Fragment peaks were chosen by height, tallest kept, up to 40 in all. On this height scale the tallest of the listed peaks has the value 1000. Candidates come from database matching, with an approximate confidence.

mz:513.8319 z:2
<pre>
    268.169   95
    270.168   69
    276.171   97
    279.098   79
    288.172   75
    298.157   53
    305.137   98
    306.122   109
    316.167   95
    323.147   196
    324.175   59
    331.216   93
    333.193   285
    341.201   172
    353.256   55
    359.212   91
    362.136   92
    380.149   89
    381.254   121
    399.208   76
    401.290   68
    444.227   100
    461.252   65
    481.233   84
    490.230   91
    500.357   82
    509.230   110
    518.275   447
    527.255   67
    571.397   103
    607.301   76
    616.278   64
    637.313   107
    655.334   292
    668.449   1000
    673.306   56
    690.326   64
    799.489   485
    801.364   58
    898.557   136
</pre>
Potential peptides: {"KVMPAVIIR": 0.99}
PTMs: none
Share of listed intensity explained: 42%
Bond coverage: 6 of 8
Protein match: Predicted protein (F2ECY1)
Residues: 75-83
Species: Hordeum vulgare
Observed mass: 1025.649 Da
Residues the ladder does not order: I7-R9
Identified fragments:
  268.169 internal PAV
  331.216 a3
  341.201 b3-H2O
  359.212 b3
  399.208 internal VMPA
  401.290 y3
  500.357 y4
  571.397 y5
  668.449 y6
  799.489 y7
  898.557 y8

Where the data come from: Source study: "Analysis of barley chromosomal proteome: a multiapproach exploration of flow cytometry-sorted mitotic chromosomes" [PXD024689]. Biological source: Hordeum vulgare. The sample: strain: Morex. Protease: trypsin. MS instrument: maXis.